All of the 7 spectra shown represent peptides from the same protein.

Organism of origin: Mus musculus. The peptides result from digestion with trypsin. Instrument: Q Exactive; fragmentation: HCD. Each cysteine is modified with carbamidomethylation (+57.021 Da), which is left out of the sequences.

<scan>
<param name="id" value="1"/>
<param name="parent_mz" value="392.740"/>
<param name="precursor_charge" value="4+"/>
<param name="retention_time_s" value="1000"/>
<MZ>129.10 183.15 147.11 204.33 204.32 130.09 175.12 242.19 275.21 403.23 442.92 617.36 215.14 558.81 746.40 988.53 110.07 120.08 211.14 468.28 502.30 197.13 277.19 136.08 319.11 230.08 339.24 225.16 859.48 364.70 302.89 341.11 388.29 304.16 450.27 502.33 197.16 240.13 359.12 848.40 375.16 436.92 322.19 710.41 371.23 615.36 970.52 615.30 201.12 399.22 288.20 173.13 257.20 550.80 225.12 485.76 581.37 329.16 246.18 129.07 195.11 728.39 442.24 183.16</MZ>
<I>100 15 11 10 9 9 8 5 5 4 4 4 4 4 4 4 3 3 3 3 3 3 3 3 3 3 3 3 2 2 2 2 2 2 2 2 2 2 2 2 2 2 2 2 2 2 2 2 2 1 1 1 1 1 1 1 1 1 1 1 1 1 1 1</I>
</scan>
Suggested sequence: LKPIKELEDNLKK (near certain)
Assignments: 129.10 (y1-H2O), 130.09 (y1-NH3), 147.11 (y1), 225.16 (b2-NH3), 242.19 (b2), 257.20 (y2-H2O), 275.21 (y2), 339.24 (b3), 341.11 (internal EDN-H2O), 359.12 (internal EDN), 364.70 (y6-H2O 2+), 371.23 (internal IKE), 388.29 (y3), 442.92 (y11 3+), 468.28 (internal PIKE), 485.76 (y8-H2O 2+), 502.33 (y4), 558.81 (y9 2+), 581.37 (internal PIKEL), 615.36 (y10 2+), 617.36 (y5), 710.41 (internal PIKELE), 728.39 (y6-H2O), 746.40 (y6), 859.48 (y7), 970.52 (y8-H2O), 988.53 (y8)

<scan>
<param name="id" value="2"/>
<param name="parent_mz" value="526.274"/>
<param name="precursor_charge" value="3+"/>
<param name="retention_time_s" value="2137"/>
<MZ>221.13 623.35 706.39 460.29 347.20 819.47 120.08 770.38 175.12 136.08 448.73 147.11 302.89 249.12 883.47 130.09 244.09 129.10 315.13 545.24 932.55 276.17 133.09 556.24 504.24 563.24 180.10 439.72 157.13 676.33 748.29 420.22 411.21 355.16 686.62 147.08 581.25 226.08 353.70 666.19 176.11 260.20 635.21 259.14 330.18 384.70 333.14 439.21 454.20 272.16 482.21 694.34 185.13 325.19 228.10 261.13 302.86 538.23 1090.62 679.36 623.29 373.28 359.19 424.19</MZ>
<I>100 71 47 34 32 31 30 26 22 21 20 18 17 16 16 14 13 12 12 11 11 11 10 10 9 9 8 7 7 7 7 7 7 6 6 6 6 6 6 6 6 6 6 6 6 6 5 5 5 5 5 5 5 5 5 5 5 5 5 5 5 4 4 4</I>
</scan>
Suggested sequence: TFSSSALLM(ox)YLATR (near certain)
Assignments: 120.08 (immonium F), 136.08 (immonium Y), 157.13 (internal AL-CO), 175.12 (y1), 185.13 (internal AL), 221.13 (a2), 249.12 (b2), 259.14 (y2-NH3), 261.13 (internal LM(ox)), 272.16 (internal SAL), 276.17 (y2), 330.18 (y3-NH3), 333.14 (internal SSSA), 347.20 (y3), 359.19 (internal SSAL), 424.19 (internal LM(ox)Y), 460.29 (y4), 563.24 (b6-H2O), 581.25 (b6), 623.35 (y5), 676.33 (b7-H2O), 694.34 (b7), 706.39 (y6-CH4SO), 770.38 (y6), 819.47 (y7-CH4SO), 883.47 (y7), 932.55 (y8-CH4SO), 1090.62 (y10-CH4SO)

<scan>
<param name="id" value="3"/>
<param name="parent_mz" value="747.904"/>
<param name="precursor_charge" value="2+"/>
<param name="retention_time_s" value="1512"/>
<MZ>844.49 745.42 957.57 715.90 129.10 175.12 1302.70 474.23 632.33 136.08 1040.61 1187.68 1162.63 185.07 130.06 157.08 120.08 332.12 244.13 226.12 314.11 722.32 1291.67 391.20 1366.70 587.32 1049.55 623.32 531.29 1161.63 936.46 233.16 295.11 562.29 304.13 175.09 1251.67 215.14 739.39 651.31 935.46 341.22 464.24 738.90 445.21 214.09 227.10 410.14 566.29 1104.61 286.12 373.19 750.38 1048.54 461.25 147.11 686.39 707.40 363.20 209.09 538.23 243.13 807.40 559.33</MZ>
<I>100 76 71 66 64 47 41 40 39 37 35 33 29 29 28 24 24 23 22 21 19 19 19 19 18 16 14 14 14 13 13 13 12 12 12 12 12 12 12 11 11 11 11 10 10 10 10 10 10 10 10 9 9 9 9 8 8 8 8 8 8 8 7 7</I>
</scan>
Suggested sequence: KDFM(ox)IVLTNLER (near certain)
Assignments: 120.08 (immonium F), 175.12 (y1), 215.14 (internal LT), 226.12 (b2-H2O), 227.10 (b2-NH3), 243.13 (internal LE), 244.13 (b2), 295.11 (internal FM(ox)), 363.20 (a3), 373.19 (b3-H2O), 391.20 (b3), 410.14 (internal DFM(ox)), 474.23 (b4-CH4SO), 531.29 (y4), 538.23 (b4), 587.32 (b10-H2O 2+), 623.32 (a5), 632.33 (y5), 651.31 (b5), 715.90 (precursor-CH4SO 2+), 738.90 (precursor-H2O 2+), 739.39 (precursor-NH3 2+), 745.42 (y6), 750.38 (b6), 844.49 (y7), 957.57 (y8), 1040.61 (y9-CH4SO), 1104.61 (y9), 1187.68 (y10-CH4SO), 1251.67 (y10), 1302.70 (y11-CH4SO), 1366.70 (y11)

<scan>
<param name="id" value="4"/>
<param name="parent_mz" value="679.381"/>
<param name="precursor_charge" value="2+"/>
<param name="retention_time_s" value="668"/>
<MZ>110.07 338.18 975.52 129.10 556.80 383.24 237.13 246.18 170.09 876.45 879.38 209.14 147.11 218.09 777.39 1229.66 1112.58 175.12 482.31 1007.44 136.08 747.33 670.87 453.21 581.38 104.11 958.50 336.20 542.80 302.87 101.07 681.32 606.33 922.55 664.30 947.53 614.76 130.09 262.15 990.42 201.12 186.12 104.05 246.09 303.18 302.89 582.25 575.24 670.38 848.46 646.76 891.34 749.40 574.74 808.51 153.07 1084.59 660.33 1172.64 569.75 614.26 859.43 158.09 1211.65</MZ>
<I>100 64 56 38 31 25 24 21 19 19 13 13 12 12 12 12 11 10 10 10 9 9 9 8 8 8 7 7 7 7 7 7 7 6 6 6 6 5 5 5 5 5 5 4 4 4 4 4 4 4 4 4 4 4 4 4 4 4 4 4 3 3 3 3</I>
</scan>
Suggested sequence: KGSYNNIVVHVK (near certain)
Assignments: 110.07 (immonium H), 129.10 (y1-H2O), 130.09 (y1-NH3), 136.08 (immonium Y), 147.11 (y1), 186.12 (b2), 209.14 (internal VH-CO), 237.13 (internal VH), 246.18 (y2), 336.20 (internal VVH), 383.24 (y3), 482.31 (y4), 556.80 (b10 2+), 581.38 (y5), 606.33 (b11 2+), 664.30 (b6), 670.38 (precursor-H2O 2+), 670.87 (precursor-NH3 2+), 749.40 (a7), 777.39 (b7), 808.51 (y7), 848.46 (a8), 859.43 (b8-NH3), 876.45 (b8), 922.55 (y8), 947.53 (a9), 958.50 (b9-NH3), 975.52 (b9), 1084.59 (a10), 1112.58 (b10), 1172.64 (y10), 1211.65 (b11), 1229.66 (y11)

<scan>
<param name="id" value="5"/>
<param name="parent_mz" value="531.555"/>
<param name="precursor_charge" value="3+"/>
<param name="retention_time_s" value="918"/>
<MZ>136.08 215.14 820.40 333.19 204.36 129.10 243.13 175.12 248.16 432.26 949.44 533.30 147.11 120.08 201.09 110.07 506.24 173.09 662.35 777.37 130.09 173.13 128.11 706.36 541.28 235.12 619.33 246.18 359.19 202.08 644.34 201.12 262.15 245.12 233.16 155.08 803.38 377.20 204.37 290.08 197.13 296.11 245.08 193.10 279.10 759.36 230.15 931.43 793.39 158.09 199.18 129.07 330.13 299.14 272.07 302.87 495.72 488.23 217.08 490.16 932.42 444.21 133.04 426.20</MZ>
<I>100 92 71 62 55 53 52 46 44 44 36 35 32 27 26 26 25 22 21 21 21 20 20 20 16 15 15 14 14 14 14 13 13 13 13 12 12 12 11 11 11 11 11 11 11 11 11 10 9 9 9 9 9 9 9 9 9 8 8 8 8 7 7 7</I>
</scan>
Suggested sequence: AEECYYDETVASR (near certain)
Assignments: 133.04 (immonium C(cam)), 136.08 (immonium Y), 158.09 (y1-NH3), 173.09 (a2), 175.12 (y1), 201.09 (b2), 245.12 (y2-NH3), 262.15 (y2), 330.13 (b3), 333.19 (y3), 359.19 (internal TVAS), 432.26 (y4), 490.16 (b4), 533.30 (y5), 644.34 (y6-H2O), 662.35 (y6), 759.36 (y7-H2O), 777.37 (y7)

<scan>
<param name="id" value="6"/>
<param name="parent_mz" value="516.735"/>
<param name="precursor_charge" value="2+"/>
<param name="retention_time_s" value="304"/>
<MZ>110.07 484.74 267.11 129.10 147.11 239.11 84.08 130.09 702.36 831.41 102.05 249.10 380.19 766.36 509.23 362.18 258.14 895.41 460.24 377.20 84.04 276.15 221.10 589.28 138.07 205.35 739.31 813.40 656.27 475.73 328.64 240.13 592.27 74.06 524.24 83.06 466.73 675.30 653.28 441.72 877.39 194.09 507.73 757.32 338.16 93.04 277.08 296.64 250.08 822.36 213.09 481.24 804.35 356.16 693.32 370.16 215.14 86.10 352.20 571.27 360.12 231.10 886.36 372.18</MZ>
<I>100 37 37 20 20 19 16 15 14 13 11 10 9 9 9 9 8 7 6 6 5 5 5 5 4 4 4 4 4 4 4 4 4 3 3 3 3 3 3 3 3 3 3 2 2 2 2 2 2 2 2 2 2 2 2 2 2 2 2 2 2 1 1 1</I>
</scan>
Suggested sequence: HEIEM(ox)TEK (near certain)
Assignments: 74.06 (immonium T), 84.04 (immonium E-H2O), 84.08 (immonium K-NH3), 86.10 (immonium L/I), 102.05 (immonium E), 110.07 (immonium H), 129.10 (y1-H2O), 130.09 (y1-NH3), 147.11 (y1), 213.09 (internal TE-H2O), 231.10 (internal TE), 239.11 (a2), 249.10 (b2-H2O), 258.14 (y2-H2O), 267.11 (b2), 276.15 (y2), 277.08 (internal EM(ox)), 328.64 (b5 2+), 352.20 (a3), 362.18 (b3-H2O), 370.16 (b6-H2O 2+), 372.18 (internal EIE), 377.20 (y3), 380.19 (b3), 460.24 (y4-CH4SO), 481.24 (a4), 484.74 (precursor-CH4SO 2+), 507.73 (precursor-H2O 2+), 509.23 (b4), 524.24 (y4), 589.28 (y5-CH4SO), 592.27 (b5-CH4SO), 653.28 (y5), 656.27 (b5), 693.32 (b6-CH4SO), 702.36 (y6-CH4SO), 739.31 (b6-H2O), 757.32 (b6), 766.36 (y6), 822.36 (b7-CH4SO), 831.41 (y7-CH4SO), 877.39 (y7-H2O), 886.36 (b7), 895.41 (y7)

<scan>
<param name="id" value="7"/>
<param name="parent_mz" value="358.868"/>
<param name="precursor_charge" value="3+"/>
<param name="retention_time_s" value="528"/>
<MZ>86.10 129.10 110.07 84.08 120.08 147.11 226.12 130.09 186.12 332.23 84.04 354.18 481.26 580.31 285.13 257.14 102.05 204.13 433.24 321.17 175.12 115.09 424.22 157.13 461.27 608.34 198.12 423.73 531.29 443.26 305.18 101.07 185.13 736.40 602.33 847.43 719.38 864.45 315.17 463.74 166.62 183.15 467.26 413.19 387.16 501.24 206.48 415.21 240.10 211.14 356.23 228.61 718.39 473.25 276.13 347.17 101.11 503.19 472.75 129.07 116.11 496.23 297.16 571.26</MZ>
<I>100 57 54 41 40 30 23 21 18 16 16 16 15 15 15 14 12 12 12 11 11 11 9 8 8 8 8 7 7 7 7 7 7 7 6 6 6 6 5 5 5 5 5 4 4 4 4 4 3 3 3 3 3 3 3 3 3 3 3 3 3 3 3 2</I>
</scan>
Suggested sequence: LPQQFEGKK (near certain)
Assignments: 84.04 (immonium E-H2O), 84.08 (immonium K-NH3), 86.10 (immonium L/I), 101.07 (immonium Q), 101.11 (immonium K), 102.05 (immonium E), 120.08 (immonium F), 129.10 (y1-H2O), 130.09 (y1-NH3), 147.11 (y1), 166.62 (y3 2+), 183.15 (a2), 186.12 (internal GK), 198.12 (internal PQ-CO), 211.14 (b2), 226.12 (internal PQ), 276.13 (internal QF), 297.16 (internal EGK-H2O), 315.17 (internal EGK), 321.17 (y8 3+), 332.23 (y3), 354.18 (internal PQQ), 423.73 (y7-H2O 2+), 424.22 (y7-NH3 2+), 443.26 (y4-H2O), 461.27 (y4), 467.26 (b4), 472.75 (y8-NH3 2+), 473.25 (y8-NH3 2+ isotope), 481.26 (y8 2+), 501.24 (internal PQQF), 608.34 (y5), 719.38 (y6-NH3), 736.40 (y6), 847.43 (y7-NH3), 864.45 (y7)

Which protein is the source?
Laminin subunit alpha-2 (Lama2, Q60675).